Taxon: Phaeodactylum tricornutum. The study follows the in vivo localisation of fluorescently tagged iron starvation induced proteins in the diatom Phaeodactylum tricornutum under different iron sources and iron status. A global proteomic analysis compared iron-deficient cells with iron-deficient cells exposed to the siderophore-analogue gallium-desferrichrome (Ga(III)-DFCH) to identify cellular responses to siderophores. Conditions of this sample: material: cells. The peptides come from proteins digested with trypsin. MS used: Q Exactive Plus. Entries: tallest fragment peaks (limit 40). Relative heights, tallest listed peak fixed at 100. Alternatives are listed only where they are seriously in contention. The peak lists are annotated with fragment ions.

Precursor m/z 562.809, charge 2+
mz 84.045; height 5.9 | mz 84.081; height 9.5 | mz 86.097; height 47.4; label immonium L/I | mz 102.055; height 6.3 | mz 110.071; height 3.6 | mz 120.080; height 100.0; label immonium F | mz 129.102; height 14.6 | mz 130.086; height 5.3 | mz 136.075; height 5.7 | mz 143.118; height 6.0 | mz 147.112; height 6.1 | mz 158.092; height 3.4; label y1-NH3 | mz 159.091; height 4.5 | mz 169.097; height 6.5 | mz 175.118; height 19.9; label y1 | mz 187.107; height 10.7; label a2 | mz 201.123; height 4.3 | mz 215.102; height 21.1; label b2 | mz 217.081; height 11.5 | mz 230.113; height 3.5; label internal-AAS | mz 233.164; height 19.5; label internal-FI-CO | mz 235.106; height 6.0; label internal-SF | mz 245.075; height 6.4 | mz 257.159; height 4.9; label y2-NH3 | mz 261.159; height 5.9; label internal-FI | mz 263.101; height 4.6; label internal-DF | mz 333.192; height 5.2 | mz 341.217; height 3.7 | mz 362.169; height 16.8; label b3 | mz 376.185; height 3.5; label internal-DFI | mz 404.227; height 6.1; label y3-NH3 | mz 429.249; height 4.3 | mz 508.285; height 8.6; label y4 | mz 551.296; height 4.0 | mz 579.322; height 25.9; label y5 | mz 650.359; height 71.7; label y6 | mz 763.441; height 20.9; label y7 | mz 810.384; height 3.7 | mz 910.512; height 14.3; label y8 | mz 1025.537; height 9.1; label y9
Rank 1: VDFIAASFVR
Probability: 0.99
Modifications: none; Cleavages seen: 7 of 9; Measured neutral mass: 1123.603 Da; Order taken from the database: S7-V9